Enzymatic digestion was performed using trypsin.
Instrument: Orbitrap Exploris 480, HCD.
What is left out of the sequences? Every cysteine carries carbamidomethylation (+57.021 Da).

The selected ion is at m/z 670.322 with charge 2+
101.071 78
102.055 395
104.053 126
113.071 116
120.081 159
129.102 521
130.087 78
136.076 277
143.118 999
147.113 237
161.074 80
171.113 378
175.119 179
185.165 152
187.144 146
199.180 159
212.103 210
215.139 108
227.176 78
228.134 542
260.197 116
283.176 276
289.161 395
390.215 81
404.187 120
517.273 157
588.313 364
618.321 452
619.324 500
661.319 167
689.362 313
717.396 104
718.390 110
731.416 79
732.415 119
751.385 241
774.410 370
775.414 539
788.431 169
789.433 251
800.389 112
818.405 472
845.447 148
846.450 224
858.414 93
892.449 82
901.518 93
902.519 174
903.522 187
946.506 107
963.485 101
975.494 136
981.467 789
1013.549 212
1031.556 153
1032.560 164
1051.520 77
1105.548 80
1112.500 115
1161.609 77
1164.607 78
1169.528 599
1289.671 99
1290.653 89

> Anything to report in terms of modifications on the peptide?
No, none.

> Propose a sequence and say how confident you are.
GIGMYETPTGWK [0.99]

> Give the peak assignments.
102.055  imm E
104.053  imm M
129.102  y1-H2O
130.087  y1-NH3
136.076  imm Y
143.118  a2
147.113  y1
171.113  b2
228.134  b3
390.215  y3
588.313  y5
661.319  prec-H2O++
689.362  y6
800.389  y7-H2O
818.405  y7
981.467  y8
1112.500  y9
1169.528  y10

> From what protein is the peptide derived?
phosphoglucomutase (alpha-D-glucose-1,6-bisphosphate-dependent) (pgm, Q1MBS6, Rhizobium johnstonii), residues 336 to 347; it is shared, with other genes numbering 14.

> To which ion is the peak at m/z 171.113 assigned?
Peak m/z 171.113 -> b2: the first 2 residues (GI), charge 1+.

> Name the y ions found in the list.
y1, y3, y5, y6, y7, y8, y9 and y10.